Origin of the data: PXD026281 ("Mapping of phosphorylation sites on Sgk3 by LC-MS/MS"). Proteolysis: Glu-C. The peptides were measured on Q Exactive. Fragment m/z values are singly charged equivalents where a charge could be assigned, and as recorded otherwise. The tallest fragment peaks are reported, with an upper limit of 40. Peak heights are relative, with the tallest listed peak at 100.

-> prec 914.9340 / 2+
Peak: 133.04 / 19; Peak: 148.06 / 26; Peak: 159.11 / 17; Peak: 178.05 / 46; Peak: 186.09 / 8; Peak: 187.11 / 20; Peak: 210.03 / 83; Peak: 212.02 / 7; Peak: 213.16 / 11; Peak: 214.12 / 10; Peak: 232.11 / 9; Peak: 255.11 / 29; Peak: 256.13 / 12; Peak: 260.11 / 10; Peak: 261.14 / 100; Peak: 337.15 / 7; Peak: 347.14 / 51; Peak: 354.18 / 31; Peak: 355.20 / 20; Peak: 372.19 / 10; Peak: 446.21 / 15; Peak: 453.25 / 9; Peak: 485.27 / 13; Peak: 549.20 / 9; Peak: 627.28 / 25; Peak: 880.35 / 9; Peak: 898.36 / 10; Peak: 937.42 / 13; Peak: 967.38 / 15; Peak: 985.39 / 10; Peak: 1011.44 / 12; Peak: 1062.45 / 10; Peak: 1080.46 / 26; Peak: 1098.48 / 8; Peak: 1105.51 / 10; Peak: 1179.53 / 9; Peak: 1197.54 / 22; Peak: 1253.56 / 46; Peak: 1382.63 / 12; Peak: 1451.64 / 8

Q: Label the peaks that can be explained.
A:
261.14  y2
347.14  b3
1080.46  b10-H2O
148.06  y1
1197.54  b11
187.11  b2
133.04  Imm-C(cam)
159.11  a2
967.38  b9-H2O
446.21  b4
1382.63  b13
213.16  int(IV)
898.36  b8
214.12  int(VN)
372.19  int(VNAS)
260.11  int(VC[Carbamidomethyl])
985.39  b9
880.35  b8-H2O
232.11  int(VC[Carbamidomethyl]-CO)
1179.53  b11-H2O
1098.48  b10
186.09  int(NA)
1451.64  b14-H2O

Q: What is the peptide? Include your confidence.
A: SVC[Carbamidomethyl]VSSDYSIVNASVLE
Estimated confidence: firm, 99%

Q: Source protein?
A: Serine/threonine-protein kinase Sgk3 (SGK3, Q96BR1), residues 461 to 477.

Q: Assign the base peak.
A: You are looking at y2 at m/z 261.14, which corresponds to the last 2 residues (LE), charge 1+.

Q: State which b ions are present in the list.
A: b2, b3, b4, b8, b9, b10, b11 and b13.

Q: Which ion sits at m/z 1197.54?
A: At m/z 1197.54: b11, corresponding to the first 11 residues (SVCVSSDYSIV), charge 1+.